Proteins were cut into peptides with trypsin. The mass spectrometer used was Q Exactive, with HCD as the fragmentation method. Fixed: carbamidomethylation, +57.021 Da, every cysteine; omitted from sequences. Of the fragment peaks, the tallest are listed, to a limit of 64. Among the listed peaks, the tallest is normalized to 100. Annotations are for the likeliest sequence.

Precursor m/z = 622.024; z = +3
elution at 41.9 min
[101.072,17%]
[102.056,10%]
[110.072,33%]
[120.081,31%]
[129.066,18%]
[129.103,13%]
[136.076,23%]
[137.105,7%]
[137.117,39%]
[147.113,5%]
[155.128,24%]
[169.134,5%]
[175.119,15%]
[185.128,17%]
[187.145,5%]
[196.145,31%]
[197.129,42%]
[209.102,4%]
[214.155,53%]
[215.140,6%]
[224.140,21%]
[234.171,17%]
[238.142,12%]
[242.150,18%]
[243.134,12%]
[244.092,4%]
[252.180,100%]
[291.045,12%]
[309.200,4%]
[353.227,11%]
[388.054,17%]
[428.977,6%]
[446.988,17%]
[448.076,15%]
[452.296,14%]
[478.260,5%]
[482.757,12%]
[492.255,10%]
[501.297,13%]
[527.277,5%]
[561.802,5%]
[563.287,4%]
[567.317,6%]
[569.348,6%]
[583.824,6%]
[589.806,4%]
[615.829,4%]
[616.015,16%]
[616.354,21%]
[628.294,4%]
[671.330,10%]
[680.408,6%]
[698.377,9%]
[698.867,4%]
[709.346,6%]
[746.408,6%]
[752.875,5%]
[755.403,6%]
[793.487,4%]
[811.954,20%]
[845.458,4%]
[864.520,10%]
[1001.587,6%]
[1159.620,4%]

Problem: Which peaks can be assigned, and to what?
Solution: a1 at 101.072, imm(E) at 102.056, imm(H) at 110.072, y1-H2O at 137.117, y1 at 155.128, int. AL at 185.128, int. HA at 209.102, a2 at 214.155, int. IE-CO at 215.140, b2-H2O at 224.140, y2-H2O at 234.171, b2 at 242.150, int. IE at 243.134, int. QD at 244.092, y2 at 252.180, y3 at 353.227, y4 at 452.296, b8-NH3^2 at 492.255, y9^2 at 501.297, b9-H2O^2 at 527.277, y5 at 567.317, y10^2 at 569.348, b10-H2O^2 at 583.824, precursor-H2O^3 at 616.015, precursor-NH3^3 at 616.354, y6 at 680.408, b12-NH3^2 at 698.377, b6-H2O at 709.346, y13-H2O^2 at 746.408, y13^2 at 755.403, y7 at 793.487, y14^2 at 811.954, b7-H2O at 845.458, y8 at 864.520, y9 at 1001.587

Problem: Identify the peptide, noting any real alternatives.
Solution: QIIEQDK(+8)HALLDVTPK(+8)
Match confidence: 0.99

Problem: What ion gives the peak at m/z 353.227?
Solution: Identity of m/z 353.227: y3 - the last 3 residues (TPK), charge 1+.

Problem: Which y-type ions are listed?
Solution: y1, y2, y3, y4, y5, y6, y7, y8, y9, y10, y13 and y14.